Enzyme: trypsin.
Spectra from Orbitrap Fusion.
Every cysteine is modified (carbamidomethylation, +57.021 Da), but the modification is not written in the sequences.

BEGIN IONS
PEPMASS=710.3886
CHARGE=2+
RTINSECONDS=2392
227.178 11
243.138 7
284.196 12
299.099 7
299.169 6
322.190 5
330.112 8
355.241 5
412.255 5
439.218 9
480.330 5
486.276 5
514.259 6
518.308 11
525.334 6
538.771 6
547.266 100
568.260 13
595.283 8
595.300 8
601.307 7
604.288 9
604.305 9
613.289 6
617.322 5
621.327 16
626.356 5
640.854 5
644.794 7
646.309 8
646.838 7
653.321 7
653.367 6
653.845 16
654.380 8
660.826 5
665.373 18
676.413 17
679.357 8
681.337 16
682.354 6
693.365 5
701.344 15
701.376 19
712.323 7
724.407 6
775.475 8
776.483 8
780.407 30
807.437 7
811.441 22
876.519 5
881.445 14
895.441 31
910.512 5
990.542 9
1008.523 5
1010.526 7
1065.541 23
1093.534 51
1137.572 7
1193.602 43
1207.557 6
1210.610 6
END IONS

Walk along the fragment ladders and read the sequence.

Given a precursor m/z of 710.3886 and a charge of 2+, the neutral mass equals 1418.763 Da.

y ions: C-terminus first, starting mass water plus a proton (19.018):
y ion 439.218: +420.200 = a gap of unknown composition
y ion 568.260: +129.042 = E
y ion 681.337: +113.077 = L/I
y ion 780.407: +99.070 = V
y ion 895.441: +115.034 = D
y ion 1008.523: +113.082 = L/I
y ion 1065.541: +57.018 = G
y ion 1193.602: +128.061 = perhaps Q, or A + G (order unknown)
Last y ion to MH+: 226.17 = a mass that would fit L/I + L/I

b ladder as read from the N-terminus, with a proton (1.007) as the base:
b2 227.178: +226.171 = a mass that would fit L/I + L/I
b3 284.196: +57.018 = G
b ion 412.255: +128.059 = perhaps Q, or A + G (order unknown)
b ion 525.334: +113.079 = L/I

b 284.196 plus y 1065.541 differs from the neutral mass plus two protons by 71.04 = A

These steps get as far as {226.171}GAGLDVLE{420.200}, leaving the gaps open. Leu and Ile weigh the same, so both are written L.

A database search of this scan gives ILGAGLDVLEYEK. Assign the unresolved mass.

IL accounts for the 226.171 gap (calc. 226.168).
YEK accounts for the 420.200 gap (calc. 420.201).
Peptide mass: 1418.766 Da (calculated).

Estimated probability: 0.99
Interpreted peaks:
1193.60  y11+
895.44  y7+
780.41  y6+
1065.54  y9+
701.38  precursor-H2O++
681.34  y5+
653.85  y12++
568.26  y4+
284.20  b3+
227.18  b2+
439.22  y3+
299.17  internal-LGAG
525.33  b6+
1008.52  y8+
412.26  b5+